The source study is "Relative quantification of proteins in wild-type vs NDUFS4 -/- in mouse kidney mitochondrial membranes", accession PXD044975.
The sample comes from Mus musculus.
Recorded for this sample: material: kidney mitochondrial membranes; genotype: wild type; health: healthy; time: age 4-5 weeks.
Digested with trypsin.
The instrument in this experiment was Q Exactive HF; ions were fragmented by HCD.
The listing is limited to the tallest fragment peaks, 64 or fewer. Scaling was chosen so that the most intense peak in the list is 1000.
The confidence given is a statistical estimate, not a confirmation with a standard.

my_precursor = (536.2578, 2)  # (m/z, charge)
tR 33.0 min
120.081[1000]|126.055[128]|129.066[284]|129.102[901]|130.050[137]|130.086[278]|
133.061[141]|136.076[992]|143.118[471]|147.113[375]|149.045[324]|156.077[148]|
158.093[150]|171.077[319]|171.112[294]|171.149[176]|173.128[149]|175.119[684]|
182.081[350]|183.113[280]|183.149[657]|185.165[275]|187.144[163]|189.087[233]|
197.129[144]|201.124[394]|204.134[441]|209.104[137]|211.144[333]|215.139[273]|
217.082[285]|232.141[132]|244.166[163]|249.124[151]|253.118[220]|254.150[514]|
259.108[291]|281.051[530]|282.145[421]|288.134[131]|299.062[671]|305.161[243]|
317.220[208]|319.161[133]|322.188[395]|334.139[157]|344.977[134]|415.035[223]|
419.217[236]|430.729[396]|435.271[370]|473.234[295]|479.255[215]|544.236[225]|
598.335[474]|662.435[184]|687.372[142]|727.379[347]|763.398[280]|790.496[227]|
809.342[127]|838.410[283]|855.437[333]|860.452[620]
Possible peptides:
#1 TDQEYLFR (0.99)
Modified residues: none; Molecular formula: C48H70N12O16; Matched intensity: 30%; Cleavages seen: 6 of 7; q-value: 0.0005; Protein: Collectrin (Cltrn, Q9ESG4); Location: 44-51; Neutral mass: 1070.501 Da; Stretches of unproven order: T1-D2
Assignments:
120.081[1000] immonium F|126.055[128] ?|129.066[284] ?|129.102[901] ?|130.050[137] ?|130.086[278] ?|
133.061[141] ?|136.076[992] immonium Y|143.118[471] ?|147.113[375] ?|149.045[324] ?|156.077[148] ?|
158.093[150] y1-NH3|171.077[319] ?|171.112[294] ?|171.149[176] ?|173.128[149] ?|175.119[684] y1|
182.081[350] ?|183.113[280] ?|183.149[657] ?|185.165[275] ?|187.144[163] ?|189.087[233] a2|
197.129[144] ?|201.124[394] ?|204.134[441] ?|209.104[137] ?|211.144[333] ?|215.139[273] ?|
217.082[285] b2|232.141[132] ?|244.166[163] ?|249.124[151] ?|253.118[220] ?|254.150[514] ?|
259.108[291] ?|281.051[530] ?|282.145[421] ?|288.134[131] ?|299.062[671] ?|305.161[243] y2-NH3|
317.220[208] ?|319.161[133] ?|322.188[395] y2|334.139[157] ?|344.977[134] ?|415.035[223] ?|
419.217[236] y6-H2O++|430.729[396] ?|435.271[370] y3|473.234[295] ?|479.255[215] ?|544.236[225] ?|
598.335[474] y4|662.435[184] ?|687.372[142] ?|727.379[347] y5|763.398[280] ?|790.496[227] ?|
809.342[127] ?|838.410[283] y6-NH3|855.437[333] y6|860.452[620] ?